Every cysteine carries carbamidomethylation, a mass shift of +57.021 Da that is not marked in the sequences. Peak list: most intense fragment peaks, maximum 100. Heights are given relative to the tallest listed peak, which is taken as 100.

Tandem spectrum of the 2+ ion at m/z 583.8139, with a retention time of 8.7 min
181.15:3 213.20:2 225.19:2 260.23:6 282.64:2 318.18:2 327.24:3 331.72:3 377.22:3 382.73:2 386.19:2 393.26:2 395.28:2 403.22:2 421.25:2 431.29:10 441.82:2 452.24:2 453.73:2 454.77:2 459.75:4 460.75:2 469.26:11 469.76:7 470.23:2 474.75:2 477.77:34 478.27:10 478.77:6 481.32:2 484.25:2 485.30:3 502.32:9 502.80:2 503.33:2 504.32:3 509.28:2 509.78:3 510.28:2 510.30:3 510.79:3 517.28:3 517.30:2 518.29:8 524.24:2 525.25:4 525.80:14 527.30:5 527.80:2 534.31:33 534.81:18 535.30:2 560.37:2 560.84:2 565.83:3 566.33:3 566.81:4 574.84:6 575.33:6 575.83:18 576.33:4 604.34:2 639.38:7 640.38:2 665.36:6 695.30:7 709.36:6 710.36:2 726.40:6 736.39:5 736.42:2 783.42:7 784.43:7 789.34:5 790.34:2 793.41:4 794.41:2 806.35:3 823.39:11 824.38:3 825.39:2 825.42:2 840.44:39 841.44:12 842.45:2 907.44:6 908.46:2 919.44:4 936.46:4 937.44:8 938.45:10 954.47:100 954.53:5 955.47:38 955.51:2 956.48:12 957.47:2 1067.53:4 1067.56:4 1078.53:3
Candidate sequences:
- VINGGSHAGNKL	almost certain, 99%
Molecular formula: C49H83N17O16
Calculated mass: 1165.6204 Da
Intensity explained: 51%
Backbone bonds with an ion: 10 of 11
Peptide ends: one end was not made by the enzyme
Order not fixed by the main ion series: K11-L12
Peak identities:
954.47  y10
840.44  y9
477.77  y10++
534.31  y11++
841.44  y9 isotope
823.39  y9-NH3
431.29  y4
502.32  y5
937.44  y10-NH3
783.42  y8
639.38  y6
260.23  y2
665.36  b7
726.40  y7
709.36  y7-NH3
907.44  b10
736.39  b8
936.46  y10-H2O
793.41  b9
1067.53  y11
327.24  b3
485.30  y5-NH3
824.38  y9-NH3 isotope
510.30  b6-H2O
640.38  y6 isotope
794.41  b9 isotope
484.25  y5-H2O
908.46  b10 isotope
213.20  b2
710.36  y7-NH3 isotope

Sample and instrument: Origin (species): Homo sapiens. Sample details: material: neural retina; clinical group: healthy (no visual impairment). Proteins were digested with chymotrypsin. MS used: timsTOF Pro 2. Expect fragment mass errors of up to 0.5 m/z.